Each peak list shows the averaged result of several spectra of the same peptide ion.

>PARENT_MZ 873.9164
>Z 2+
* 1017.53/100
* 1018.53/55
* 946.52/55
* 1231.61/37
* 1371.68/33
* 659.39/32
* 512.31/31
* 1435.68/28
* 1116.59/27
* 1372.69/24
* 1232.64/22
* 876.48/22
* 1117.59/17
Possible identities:
* VVIGM(ox)DVAASEFYSDK (90%)
Mods: oxidation on M5
Calculated mass: 1745.8182 Da
Intensity explained: 84%
Bonds covered: 7 of 15
Residues the ladder does not order: V1-I3, G4-M5, A9-E11, Y13-K16
Peak identities:
y4 512.31
y5 659.39
y8 946.52
y9 1017.53
y10 1116.59
y11 1231.61
y13 1435.68
y9 M+1 1018.53
y10 M+1 1117.59
y11 M+1 1232.64

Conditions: Organism: Zea mays. The fragmentation method was HCD. MS2 resolution: low (0.5 m/z tolerance).